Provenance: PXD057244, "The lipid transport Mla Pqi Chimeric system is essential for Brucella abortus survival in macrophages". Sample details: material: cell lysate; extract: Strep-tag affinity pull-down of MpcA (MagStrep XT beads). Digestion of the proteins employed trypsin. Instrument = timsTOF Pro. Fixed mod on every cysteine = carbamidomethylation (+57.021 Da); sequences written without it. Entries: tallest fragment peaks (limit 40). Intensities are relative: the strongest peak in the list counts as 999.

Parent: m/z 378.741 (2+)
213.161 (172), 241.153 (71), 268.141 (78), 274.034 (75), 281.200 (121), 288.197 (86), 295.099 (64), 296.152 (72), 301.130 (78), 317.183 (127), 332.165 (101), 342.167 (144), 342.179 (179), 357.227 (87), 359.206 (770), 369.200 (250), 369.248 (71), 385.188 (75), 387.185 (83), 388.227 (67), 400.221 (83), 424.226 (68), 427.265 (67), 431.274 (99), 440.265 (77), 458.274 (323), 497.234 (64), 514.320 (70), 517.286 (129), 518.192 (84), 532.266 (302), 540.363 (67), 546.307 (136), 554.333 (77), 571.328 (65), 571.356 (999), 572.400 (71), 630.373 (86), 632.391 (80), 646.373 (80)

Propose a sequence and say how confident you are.
GKIVPSR
How sure: very likely
Close rivals: -

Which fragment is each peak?
213.16 [int IV] | 281.20 [b3-H2O] | 342.18 [y3-NH3] | 359.21 [y3] | 440.27 [y4-H2O] | 458.27 [y4] | 554.33 [y5-NH3] | 571.36 [y5]